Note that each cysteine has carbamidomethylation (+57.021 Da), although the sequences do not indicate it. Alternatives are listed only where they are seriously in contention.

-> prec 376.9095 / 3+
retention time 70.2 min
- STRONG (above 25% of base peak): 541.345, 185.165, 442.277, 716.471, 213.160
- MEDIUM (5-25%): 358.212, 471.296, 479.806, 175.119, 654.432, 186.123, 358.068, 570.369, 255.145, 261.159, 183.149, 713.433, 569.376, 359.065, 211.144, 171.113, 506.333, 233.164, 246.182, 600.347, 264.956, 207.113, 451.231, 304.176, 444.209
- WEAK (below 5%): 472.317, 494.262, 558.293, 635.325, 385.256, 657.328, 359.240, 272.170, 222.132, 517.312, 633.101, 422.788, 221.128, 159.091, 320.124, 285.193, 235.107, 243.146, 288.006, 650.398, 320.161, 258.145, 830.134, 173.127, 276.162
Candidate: AVGGKPIFLVK
ID confidence: almost certain, 99%
Lower-ranked matches: none in contention
Mods: none; Calculated mass: 1127.7067 Da; Explained intensity: 29%; Bonds covered: 5 of 10; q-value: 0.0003; Order not fixed by the main ion series: A1-V2, P6-I7, F8-L9, V10-K11
Peak annotations:
b2+: 171.113
int(GGK): 243.146
y2+: 246.182
int(PIF): 358.212
y7++: 422.788
b9++: 442.277
y9-NH3++: 471.296
y9++: 479.806
y4+: 506.333
int(PIFLV): 570.369
y6+: 716.471

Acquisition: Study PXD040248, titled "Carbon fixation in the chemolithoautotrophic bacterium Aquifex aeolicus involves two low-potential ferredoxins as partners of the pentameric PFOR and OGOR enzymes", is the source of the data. The sample under study is from Aquifex aeolicus. The sample: strain: VF5; material: cells; medium: SME mineral medium with thiosulfate under H2/CO2; time: late exponential phase; extract: total protein extract (5% SDS), S-Trap digestion. Digestion protease: trypsin. Peptides were fragmented with HCD and the spectra were recorded on Q Exactive.